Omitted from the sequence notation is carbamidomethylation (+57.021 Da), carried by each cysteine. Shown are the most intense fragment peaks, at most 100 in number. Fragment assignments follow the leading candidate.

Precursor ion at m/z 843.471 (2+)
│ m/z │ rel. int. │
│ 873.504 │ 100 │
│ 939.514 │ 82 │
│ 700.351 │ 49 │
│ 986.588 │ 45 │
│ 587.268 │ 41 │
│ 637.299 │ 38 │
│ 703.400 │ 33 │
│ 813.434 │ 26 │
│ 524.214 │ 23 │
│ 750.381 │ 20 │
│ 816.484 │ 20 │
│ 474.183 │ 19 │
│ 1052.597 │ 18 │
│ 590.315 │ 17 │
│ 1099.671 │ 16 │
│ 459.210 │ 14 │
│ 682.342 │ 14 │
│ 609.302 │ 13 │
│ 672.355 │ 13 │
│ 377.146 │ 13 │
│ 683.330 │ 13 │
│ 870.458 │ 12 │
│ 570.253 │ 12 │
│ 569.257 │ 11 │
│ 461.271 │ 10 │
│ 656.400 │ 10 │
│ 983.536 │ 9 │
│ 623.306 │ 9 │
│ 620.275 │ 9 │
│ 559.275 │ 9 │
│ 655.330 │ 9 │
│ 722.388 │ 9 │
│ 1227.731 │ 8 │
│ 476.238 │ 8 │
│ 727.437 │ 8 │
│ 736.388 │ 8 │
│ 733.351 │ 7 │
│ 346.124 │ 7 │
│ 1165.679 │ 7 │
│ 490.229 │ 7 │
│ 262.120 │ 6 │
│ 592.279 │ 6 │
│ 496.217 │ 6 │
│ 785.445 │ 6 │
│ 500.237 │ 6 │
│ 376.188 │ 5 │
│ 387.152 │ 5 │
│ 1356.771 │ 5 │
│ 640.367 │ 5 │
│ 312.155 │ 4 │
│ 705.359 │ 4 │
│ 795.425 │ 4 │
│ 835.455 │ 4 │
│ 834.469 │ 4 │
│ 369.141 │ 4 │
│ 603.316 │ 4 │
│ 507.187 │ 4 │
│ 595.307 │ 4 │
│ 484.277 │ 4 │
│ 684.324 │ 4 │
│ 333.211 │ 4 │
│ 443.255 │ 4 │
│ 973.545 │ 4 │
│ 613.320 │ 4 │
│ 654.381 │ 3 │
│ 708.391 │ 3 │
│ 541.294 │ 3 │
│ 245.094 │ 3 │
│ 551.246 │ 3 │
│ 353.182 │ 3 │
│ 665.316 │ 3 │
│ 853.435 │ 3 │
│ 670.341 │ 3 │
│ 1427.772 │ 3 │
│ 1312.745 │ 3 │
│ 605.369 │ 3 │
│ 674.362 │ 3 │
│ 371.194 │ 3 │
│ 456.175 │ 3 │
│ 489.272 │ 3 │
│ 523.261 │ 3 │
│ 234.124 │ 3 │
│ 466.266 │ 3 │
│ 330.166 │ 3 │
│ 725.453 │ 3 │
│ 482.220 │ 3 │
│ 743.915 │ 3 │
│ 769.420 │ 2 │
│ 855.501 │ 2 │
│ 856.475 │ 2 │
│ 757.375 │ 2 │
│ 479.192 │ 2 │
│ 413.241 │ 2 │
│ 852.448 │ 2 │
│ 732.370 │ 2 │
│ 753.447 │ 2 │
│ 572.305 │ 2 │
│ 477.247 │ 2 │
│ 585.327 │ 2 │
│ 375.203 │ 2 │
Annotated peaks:
873.504 → y8
700.351 → b6
986.588 → y9
587.268 → b5
703.400 → y6
813.434 → b7
816.484 → y7
474.183 → SEEQ internal
590.315 → y5
1099.671 → y10
459.210 → b4
682.342 → b6-18
672.355 → a6
683.330 → b6-17
870.458 → b8
569.257 → b5-18
461.271 → y4
983.536 → b9
559.275 → a5
1227.731 → y11
346.124 → SEE internal
785.445 → a7
500.237 → EEQL internal
387.152 → EEQ internal
1356.771 → y12
312.155 → b3-18
795.425 → b7-18
834.469 → precursor-18^2+
369.141 → EEQ-18 internal
484.277 → EQLI internal
333.211 → y3
353.182 → EQL-18 internal
853.435 → b8-17
605.369 → y11-18^2+
371.194 → EQL internal
330.166 → b3
855.501 → y8-18
856.475 → y8-17
413.241 → GLLE internal
852.448 → b8-18
572.305 → y5-18
Plausible peptides: {"ISEEQLIGLLEQVSK": "99%"}
PTMs: none
Chemical formula: C74H128N18O26
Share of listed intensity explained: 56%
Measured neutral mass: 1684.927 Da
Order not fixed by the main ion series: I1-E3, V13-K15

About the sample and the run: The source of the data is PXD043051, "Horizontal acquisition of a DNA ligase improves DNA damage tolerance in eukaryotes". Taxonomy: Adineta vaga. Sample conditions: material: whole animal soluble protein extract. Cleavage enzyme: trypsin. Recorded on timsTOF Pro.